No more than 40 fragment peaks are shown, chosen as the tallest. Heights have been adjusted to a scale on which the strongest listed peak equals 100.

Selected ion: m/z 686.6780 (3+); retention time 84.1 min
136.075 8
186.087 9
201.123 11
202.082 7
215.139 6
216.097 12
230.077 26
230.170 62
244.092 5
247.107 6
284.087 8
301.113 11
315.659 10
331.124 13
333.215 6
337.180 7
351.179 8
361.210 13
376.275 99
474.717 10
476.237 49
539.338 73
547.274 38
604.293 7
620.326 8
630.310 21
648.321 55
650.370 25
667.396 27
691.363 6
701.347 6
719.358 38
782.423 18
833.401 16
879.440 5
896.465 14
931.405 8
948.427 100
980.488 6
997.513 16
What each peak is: 948.427 b7; 376.275 y1; 539.338 y2; 230.170 intact tag; 648.321 b4; 476.237 b2; 719.358 b5; 547.274 b3; 667.396 y3; 230.077 int(ND); 650.370 y3-NH3; 630.310 b4-H2O; 782.423 y4; 833.401 b6; 997.513 y6; 896.465 y5; 331.124 int(TND); 361.210 b1; 216.097 int(TN); 301.113 int(AND); 186.087 int(AN); 620.326 a4; 931.405 b7-NH3; 136.075 imm(Y); 202.082 int(ND-CO); 980.488 y6-NH3; 701.347 b5-H2O; 215.139 int(IT); 691.363 a5; 333.215 a1; 244.092 int(DQ); 879.440 y5-NH3
Match: [+229.1629]-MDATANDITNDQYK[+229.1629]
Match probability: 0.99
Modifications: a TMT 6/10/11-plex tag on the N-terminus and a TMT 6/10/11-plex tag on K14; Elemental formula: C81[13C]8H142N20[15N]2O31S; Theoretical neutral mass: 2057.0141 Da; Precursor error: -0.9 ppm; Explained intensity: 92%; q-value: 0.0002; Source protein: Protein disulfide-isomerase A4 (Pdia4, P08003); Protein positions: 576-589; Observed mass: 2057.012 Da

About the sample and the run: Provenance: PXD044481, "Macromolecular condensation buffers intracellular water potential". The origin of the sample is Mus musculus. Experimental condition: material: primary lung fibroblasts; tmt channels: control, hypoosmotic, hyperosmotic, low temperature, high temperature (duplicates) mixed in one run. The proteins underwent trypsin digestion. Fragment spectra were generated by HCD and measured on Q Exactive.